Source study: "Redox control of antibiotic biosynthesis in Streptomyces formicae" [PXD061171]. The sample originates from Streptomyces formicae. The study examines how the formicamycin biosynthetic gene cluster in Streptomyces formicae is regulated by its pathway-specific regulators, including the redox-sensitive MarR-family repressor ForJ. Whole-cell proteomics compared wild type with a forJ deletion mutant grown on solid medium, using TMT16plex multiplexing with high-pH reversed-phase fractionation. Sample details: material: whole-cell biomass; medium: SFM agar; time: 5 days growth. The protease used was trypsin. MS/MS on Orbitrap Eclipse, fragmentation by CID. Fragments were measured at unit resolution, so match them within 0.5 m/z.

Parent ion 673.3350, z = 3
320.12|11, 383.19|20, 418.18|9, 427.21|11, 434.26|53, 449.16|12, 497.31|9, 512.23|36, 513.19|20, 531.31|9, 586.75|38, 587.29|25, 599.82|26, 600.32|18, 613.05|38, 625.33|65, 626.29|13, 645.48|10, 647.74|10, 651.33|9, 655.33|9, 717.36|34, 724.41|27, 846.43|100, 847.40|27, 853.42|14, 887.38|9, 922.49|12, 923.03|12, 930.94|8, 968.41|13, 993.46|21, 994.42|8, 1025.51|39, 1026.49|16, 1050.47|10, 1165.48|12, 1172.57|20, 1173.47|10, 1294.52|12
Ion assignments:
mz,ion
383.19,y3+ +HAR
512.23,y4+ +E
625.33,y5+ +L
724.41,y6+ +V
853.42,y7+ +E
427.21,y7++
968.41,y8+ +D
1025.51,y9+ +G
1172.57,y10+ +F
586.75,y10++
651.33,y11++ +E
434.26,b1+ +(tmtpro)-E
531.31,b2+ +P
717.36,b3+ +W
846.43,b4+ +E
993.46,b5+ +F
1050.47,b6+ +G
1165.48,b7+ +D
1294.52,b8+ +E
647.74,b8++
887.38,b12++
922.49,b13++ +A
418.18,y7-H2O++
626.29,y5+ isotope
847.40,b4+ isotope
994.42,b5+ isotope
1026.49,y9+ isotope
1173.47,y10+ isotope
What it could be:
1. (tmtpro)-EPWEFGDEVLEHAR: 0.99
Modified residues: a TMTpro tag on the N-terminus
Theoretical neutral mass: 2016.9866 Da
Mass error: -1.7 ppm
Explained intensity: 77%
Cleavages seen: 13 of 13
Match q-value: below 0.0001